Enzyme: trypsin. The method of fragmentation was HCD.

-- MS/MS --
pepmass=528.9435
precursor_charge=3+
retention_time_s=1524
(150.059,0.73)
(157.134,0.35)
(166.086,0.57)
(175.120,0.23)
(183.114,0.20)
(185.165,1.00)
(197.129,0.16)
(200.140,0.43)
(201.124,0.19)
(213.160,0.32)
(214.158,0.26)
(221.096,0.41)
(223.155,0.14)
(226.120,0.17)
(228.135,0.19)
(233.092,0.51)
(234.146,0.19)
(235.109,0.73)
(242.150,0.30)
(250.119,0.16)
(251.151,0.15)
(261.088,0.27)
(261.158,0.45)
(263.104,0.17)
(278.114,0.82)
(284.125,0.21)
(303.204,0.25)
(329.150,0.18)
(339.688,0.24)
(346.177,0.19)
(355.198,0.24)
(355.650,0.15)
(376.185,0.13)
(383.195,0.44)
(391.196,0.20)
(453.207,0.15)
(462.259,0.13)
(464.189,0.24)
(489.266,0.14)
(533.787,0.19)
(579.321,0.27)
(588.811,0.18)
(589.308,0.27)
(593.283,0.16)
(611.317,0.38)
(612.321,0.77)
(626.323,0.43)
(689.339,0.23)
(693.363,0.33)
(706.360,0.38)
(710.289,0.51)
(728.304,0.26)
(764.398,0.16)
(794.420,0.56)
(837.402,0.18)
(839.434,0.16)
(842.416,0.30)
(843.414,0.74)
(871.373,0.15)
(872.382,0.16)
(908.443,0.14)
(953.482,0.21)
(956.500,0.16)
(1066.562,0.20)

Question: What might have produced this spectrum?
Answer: YNIQINNVHIDNK, probability 0.99

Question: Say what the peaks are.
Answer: a2 250.119 | b2-NH3 261.088 | y2 261.158 | b2 278.114 | y3 376.185 | b3 391.196 | y4 489.266 | y9²⁺ 533.787 | y10-H2O²⁺ 588.811 | y10-NH3²⁺ 589.308 | y5 626.323 | y7 839.434 | b7-H2O 842.416 | b7-NH3 843.414 | y8 953.482 | y9 1066.562